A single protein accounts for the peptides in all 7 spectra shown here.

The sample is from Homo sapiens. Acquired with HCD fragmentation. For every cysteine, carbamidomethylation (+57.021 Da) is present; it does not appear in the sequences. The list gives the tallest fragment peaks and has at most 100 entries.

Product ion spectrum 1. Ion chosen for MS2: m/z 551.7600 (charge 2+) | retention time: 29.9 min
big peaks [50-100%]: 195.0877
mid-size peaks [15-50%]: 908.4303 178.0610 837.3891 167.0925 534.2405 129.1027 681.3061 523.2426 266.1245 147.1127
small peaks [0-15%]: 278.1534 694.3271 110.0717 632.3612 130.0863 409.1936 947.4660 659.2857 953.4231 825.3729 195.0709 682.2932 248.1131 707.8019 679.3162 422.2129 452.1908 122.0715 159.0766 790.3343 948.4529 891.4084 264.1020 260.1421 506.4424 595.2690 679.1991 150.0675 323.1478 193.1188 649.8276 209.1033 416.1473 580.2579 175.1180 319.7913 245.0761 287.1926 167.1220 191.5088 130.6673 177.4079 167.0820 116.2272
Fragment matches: 147.11 y1; 278.15 y2; 409.19 y3; 681.31 y6; 837.39 y8; 908.43 y9; 195.09 b2; 266.12 b3; 323.15 b4; 422.21 b5; 694.33 b8; 825.37 b9; 129.10 y1-H2O; 130.09 y1-NH3; 260.14 y2-H2O; 891.41 y9-NH3; 248.11 b3-H2O; 167.09 a2; 159.08 int SA; 209.10 int HA; 110.07 imm H
Candidates, best first:
- GHAGVSANMMK (firm)

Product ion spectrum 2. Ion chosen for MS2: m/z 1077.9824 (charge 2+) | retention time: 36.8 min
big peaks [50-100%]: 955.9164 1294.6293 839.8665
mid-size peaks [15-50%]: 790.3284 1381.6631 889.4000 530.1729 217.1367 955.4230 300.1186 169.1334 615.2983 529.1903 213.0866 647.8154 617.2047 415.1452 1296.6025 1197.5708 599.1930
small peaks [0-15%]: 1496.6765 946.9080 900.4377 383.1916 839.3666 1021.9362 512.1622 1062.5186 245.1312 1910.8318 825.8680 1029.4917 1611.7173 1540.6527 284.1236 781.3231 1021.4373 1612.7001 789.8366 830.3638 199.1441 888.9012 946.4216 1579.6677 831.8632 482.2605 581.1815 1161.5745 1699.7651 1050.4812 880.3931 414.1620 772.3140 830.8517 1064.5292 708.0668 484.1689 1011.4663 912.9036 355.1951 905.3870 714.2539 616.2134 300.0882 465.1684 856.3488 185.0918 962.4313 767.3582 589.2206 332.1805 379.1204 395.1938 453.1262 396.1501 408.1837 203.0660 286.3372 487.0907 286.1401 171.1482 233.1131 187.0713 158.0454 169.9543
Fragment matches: 233.11 y2; 332.18 y3; 615.30 y6; 900.44 y8; 1029.49 y9; 1197.57 y11; 1294.63 y12; 647.82 y12^2; 1381.66 y13; 1496.68 y14; 1611.72 y15; 1910.83 y18; 955.92 y18^2; 1021.44 y19^2; 245.13 b2; 1540.65 b14; 1011.47 b19^2; 946.91 y18-H2O^2; 839.37 b16-NH3^2; 217.14 a2; 171.15 int VV-CO; 185.09 int SP; 187.07 int GE; 199.14 int VV; 203.07 int DS; 213.09 int PD; 284.12 int EPG; 286.14 int GEV; 300.12 int PDS; 383.19 int PGEV; 395.19 int PPAE; 415.15 int PDSN[+0.9840]; 482.26 int PGEVV; 530.17 int PDSN[+0.9840]D; 617.20 int PDSN[+0.9840]DS; 1021.94 y19^2 13C
Candidates, best first:
- IMPDSN[+0.9840]DSPPAEREPGEVVD (firm)

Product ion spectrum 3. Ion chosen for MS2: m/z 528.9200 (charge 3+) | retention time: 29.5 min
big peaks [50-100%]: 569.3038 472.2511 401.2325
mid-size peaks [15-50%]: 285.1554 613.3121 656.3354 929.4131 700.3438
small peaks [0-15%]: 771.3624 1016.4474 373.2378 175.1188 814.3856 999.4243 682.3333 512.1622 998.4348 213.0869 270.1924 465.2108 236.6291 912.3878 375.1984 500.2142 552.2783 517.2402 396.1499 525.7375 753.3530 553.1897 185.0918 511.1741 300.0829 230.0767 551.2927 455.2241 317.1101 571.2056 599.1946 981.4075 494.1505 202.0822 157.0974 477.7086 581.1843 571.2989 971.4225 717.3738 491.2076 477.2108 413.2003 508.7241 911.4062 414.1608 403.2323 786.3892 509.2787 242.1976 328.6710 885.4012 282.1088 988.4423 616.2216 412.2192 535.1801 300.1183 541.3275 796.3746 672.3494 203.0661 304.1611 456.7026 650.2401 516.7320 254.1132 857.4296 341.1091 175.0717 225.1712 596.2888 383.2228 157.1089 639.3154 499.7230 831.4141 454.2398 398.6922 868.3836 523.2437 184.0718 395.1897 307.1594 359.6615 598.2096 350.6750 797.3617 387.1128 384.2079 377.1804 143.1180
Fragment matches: 175.12 y1; 304.16 y2; 375.20 y3; 472.25 y4; 236.63 y4^2; 569.30 y5; 285.16 y5^2; 656.34 y6; 328.67 y6^2; 771.36 y7; 885.40 y8; 270.19 b2; 401.23 b3; 613.31 b5; 307.16 b5^2; 700.34 b6; 350.68 b6^2; 814.39 b7; 929.41 b8; 465.21 b8^2; 1016.45 b9; 508.72 b9^2; 157.11 y1-H2O; 454.24 y4-H2O; 455.22 y4-NH3; 551.29 y5-H2O; 552.28 y5-NH3; 639.32 y6-NH3; 753.35 y7-H2O; 377.18 y7-H2O^2; 868.38 y8-NH3; 383.22 b3-H2O; 384.21 b3-NH3; 596.29 b5-NH3; 682.33 b6-H2O; 796.37 b7-H2O; 797.36 b7-NH3; 398.69 b7-H2O^2; 911.41 b8-H2O; 912.39 b8-NH3; 998.43 b9-H2O; 999.42 b9-NH3; 499.72 b9-H2O^2; 500.21 b9-NH3^2; 242.20 a2; 373.24 a3; 672.35 a6; 786.39 a7; 523.24 parent-NH3^3; 157.10 int SP-CO; 175.07 int DS-CO; 184.07 int SN-H2O; 185.09 int SP; 202.08 int SN; 203.07 int DS; 213.09 int PD; 230.08 int ND; 282.11 int PDS-H2O; 300.12 int PDS; 317.11 int DSN; 395.19 int PPAE; 414.16 int PDSN; 616.22 int PDSNDS
Candidates, best first:
- RIMPDSNDSPPAER (firm)

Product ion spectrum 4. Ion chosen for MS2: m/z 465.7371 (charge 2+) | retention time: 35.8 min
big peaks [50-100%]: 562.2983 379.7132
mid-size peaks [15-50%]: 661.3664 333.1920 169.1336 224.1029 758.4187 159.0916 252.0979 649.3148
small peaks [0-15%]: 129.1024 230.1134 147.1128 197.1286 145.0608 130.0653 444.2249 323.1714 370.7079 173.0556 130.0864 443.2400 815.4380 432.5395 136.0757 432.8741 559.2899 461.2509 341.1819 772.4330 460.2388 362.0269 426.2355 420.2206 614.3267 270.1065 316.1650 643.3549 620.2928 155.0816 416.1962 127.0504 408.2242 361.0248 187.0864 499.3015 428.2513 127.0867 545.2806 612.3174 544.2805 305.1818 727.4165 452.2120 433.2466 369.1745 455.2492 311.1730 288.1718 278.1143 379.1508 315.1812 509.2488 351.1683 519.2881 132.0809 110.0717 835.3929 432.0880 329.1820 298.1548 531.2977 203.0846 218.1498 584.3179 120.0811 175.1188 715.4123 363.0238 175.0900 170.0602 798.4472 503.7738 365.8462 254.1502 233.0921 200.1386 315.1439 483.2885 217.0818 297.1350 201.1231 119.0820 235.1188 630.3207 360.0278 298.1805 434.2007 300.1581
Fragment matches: 147.11 y1; 333.19 y2; 461.25 y3; 562.30 y4; 661.37 y5; 758.42 y6; 379.71 y6^2; 815.44 y7; 408.22 y7^2; 173.06 b2; 270.11 b3; 369.17 b4; 129.10 y1-H2O; 130.09 y1-NH3; 315.18 y2-H2O; 316.17 y2-NH3; 443.24 y3-H2O; 444.22 y3-NH3; 643.35 y5-H2O; 370.71 y6-H2O^2; 252.10 b3-H2O; 351.17 b4-H2O; 452.21 b5-H2O; 145.06 a2; 341.18 a4; 127.09 int GP-CO; 155.08 int GP; 169.13 int PV-CO; 197.13 int PV; 201.12 int VT; 230.11 int TQ; 254.15 int GPV; 311.17 int VTQ-H2O; 315.14 int QW; 329.18 int VTQ; 426.24 int PVTQ; 612.32 int PVTQW; 159.09 imm W
Candidates, best first:
- N[+0.9840]GPVTQWK (firm)

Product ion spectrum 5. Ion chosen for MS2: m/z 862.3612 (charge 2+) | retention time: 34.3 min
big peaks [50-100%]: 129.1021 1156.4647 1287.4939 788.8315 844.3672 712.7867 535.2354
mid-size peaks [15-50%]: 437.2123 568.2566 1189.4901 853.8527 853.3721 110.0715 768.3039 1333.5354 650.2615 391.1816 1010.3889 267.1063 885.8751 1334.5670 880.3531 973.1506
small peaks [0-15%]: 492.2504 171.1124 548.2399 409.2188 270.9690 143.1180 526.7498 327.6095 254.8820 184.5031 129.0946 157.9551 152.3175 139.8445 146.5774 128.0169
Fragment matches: 391.18 y3; 535.24 y5; 650.26 y6; 880.35 y8; 1156.46 y10; 1287.49 y11; 712.79 y12^2; 171.11 b2; 437.21 b4; 568.26 b5; 844.37 b7; 1189.49 b10; 1333.54 b12; 788.83 b14^2; 768.30 y13-H2O^2; 143.12 a2; 409.22 a4; 853.85 parent-NH3^2; 267.11 int EH; 110.07 imm H
Candidates, best first:
- AVEHMFETEDGSKDE (firm)

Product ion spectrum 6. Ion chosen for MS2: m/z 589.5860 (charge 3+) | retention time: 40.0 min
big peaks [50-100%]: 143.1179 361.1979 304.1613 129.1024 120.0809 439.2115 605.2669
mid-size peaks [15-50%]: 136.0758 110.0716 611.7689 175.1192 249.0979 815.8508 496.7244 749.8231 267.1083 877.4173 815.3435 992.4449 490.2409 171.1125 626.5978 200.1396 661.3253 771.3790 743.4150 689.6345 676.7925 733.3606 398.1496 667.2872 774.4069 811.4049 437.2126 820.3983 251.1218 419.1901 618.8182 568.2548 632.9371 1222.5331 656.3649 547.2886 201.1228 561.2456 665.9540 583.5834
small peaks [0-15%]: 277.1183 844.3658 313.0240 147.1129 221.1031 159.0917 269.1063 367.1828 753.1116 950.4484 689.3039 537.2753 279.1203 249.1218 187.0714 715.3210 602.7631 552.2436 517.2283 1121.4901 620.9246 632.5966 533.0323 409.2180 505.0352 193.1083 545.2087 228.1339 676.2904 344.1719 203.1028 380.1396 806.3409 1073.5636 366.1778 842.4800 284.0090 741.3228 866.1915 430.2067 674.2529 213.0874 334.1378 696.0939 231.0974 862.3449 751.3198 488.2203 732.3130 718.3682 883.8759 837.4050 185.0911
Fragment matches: 175.12 y1; 361.20 y2; 490.24 y3; 605.27 y4; 733.36 y5; 367.18 y5^2; 820.40 y6; 877.42 y7; 439.21 y7^2; 992.44 y8; 496.72 y8^2; 1121.49 y9; 561.25 y9^2; 1222.53 y10; 611.77 y10^2; 676.29 y11^2; 749.82 y12^2; 815.34 y13^2; 269.11 b2; 344.17 y2-NH3; 430.21 y7-H2O^2; 552.24 y9-H2O^2; 602.76 y10-H2O^2; 667.29 y11-H2O^2; 806.34 y13-H2O^2; 583.58 parent-H2O^3; 883.88 parent^2; 203.10 int ET-CO; 213.09 int ET-H2O; 231.10 int ET; 249.12 int FE-CO; 277.12 int FE; 110.07 imm H; 120.08 imm F; 159.09 imm W; 815.85 y13^2 13C
Candidates, best first:
- HMFETEDGSKDEWR (firm)

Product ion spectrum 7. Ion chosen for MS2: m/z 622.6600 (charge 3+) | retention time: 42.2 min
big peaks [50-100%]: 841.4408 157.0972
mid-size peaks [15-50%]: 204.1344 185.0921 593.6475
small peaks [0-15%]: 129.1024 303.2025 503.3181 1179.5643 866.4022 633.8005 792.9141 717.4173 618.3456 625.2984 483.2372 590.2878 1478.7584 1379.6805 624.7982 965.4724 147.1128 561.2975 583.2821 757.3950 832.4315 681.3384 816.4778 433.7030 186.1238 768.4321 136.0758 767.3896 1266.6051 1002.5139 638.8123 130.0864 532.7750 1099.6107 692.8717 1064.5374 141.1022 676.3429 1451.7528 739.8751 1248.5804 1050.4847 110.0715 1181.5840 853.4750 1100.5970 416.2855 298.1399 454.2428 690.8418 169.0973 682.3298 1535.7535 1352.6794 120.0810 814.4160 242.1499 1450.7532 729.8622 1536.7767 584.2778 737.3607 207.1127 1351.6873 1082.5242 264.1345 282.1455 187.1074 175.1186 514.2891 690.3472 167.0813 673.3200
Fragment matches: 147.11 y1; 204.13 y2; 303.20 y3; 416.29 y4; 503.32 y5; 618.35 y6; 717.42 y7; 816.48 y8; 692.87 y13^2; 757.40 y14^2; 792.91 y15^2; 841.44 y16^2; 561.30 y16^3; 593.65 y17^3; 185.09 b2; 282.15 b3; 1050.48 b10; 682.33 b13^2; 129.10 y1-H2O; 130.09 y1-NH3; 186.12 y2-H2O; 187.11 y2-NH3; 832.43 y16-H2O^2; 167.08 b2-H2O; 264.13 b3-H2O; 673.32 b13-H2O^2; 157.10 a2; 141.10 int PA-CO; 169.10 int PA; 298.14 int PAE; 454.24 int PAER; 583.28 int PAERE
Candidates, best first:
- SPPAEREPGEVVDSLVGK (firm)

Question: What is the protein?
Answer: Spindlin-1 (SPIN1, Q9Y657).

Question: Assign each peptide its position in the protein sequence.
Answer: GHAGVSANMMK (18-28), NGPVTQWK (66-73), AVEHMFETEDGSKDE (136-150), HMFETEDGSKDEWR (139-152), RIMPDSNDSPPAER (191-204), IMPDSNDSPPAEREPGEVVD (192-211), SPPAEREPGEVVDSLVGK (199-216).

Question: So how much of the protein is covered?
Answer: Sequence coverage: 62/262 residues, 24%.